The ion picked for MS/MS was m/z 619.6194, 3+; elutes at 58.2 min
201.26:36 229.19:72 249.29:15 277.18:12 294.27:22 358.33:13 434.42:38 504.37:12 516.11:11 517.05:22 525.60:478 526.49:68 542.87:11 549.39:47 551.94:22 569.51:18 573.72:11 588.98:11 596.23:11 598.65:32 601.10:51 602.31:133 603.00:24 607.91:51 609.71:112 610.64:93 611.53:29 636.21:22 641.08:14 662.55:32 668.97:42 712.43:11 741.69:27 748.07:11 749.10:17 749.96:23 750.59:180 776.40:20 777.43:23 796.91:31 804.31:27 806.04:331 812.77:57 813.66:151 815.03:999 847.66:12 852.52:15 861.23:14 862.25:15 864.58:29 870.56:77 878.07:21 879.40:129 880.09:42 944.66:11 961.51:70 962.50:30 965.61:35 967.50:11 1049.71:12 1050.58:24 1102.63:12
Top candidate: VEEYDLHTSDIDMQR(+6)
Confidence: secure, 99%
Next best: none in contention
Monoisotopic mass: 1855.8354 Da
Mass error: +0.5 ppm
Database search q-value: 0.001
Organism: Saccharomyces cerevisiae
Observed mass: 1855.836 Da
Peak assignments: 201.26 (a2); 229.19 (b2); 602.31 (y10-H2O++); 636.21 (b5); 668.97 (y11++); 750.59 (y12++); 806.04 (y13-H2O++); 815.03 (y13++); 879.40 (y14++)

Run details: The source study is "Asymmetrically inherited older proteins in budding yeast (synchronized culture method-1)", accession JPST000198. Source organism: Saccharomyces cerevisiae. Proteins were proteolysed with trypsin. Instrument of acquisition: LTQ Orbitrap. The fragment scans are low resolution (about ±0.5 m/z).